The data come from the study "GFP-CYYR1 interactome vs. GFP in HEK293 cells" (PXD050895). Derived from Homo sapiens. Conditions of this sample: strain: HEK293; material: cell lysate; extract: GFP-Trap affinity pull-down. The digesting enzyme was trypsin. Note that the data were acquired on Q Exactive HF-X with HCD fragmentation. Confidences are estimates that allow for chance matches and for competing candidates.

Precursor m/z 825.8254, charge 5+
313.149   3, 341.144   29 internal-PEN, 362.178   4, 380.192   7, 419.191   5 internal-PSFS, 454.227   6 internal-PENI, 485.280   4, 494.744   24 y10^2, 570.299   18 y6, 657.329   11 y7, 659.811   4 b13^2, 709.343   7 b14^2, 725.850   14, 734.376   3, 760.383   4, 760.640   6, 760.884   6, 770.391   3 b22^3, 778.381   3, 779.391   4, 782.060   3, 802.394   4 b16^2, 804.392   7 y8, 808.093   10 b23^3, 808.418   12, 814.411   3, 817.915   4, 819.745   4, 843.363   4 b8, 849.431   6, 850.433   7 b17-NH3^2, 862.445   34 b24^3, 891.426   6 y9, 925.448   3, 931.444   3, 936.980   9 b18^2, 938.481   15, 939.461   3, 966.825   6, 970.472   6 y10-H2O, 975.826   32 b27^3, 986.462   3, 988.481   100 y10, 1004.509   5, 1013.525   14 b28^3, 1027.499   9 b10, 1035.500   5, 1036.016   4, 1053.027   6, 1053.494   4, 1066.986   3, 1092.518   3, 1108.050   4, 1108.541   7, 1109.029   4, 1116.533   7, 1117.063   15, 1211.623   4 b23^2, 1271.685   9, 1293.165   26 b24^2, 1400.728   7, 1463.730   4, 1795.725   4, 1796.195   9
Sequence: NRDSQNGAIAPGHVSVIRPPQNLYPENIVPSFSPGPSGR - 90%
Formula: C180H282N56O56
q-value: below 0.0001
Residues whose order the peaks leave open: N1-A8, I9-A10, P11-H13, S15-V16, I17-R18, P19-N22, P25-N27, P34-R39